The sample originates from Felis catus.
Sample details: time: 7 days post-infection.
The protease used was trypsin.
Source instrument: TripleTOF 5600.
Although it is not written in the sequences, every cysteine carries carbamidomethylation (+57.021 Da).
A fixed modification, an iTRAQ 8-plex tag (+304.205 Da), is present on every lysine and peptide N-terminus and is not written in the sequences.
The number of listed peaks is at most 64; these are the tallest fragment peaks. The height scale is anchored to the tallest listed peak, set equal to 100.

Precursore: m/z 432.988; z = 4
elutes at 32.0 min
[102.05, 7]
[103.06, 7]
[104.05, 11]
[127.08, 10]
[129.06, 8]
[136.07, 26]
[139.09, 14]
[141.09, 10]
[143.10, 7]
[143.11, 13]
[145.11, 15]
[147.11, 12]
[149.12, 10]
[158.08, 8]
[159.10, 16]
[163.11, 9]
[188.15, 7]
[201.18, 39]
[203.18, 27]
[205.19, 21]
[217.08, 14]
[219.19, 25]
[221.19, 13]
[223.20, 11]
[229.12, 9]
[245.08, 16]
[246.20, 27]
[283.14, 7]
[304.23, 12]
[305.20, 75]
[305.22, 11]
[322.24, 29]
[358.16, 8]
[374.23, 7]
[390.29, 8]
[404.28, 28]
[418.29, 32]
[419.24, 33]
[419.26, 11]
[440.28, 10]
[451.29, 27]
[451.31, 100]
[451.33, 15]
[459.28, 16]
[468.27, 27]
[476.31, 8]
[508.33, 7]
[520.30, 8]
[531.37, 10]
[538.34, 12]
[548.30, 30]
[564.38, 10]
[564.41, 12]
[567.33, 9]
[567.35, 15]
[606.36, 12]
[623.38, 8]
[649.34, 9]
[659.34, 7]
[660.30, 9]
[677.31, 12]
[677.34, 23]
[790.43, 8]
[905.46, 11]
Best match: NEEIDEMLK
Probability correct: 0.99
Modified residues: only the fixed ones; Cleavages seen: 7 of 8; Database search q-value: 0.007; Neutral mass: 1727.923 Da; Stretches of unproven order: E6-M7
What each peak is: y1 = 451.31 | y2 = 564.41 | b1 = 419.26 | b2 = 548.30 | b3 = 677.34 | b4 = 790.43 | b5 = 905.46 | b3-18 = 659.34 | a2 = 520.30 | a3 = 649.34 | Imm-M = 104.05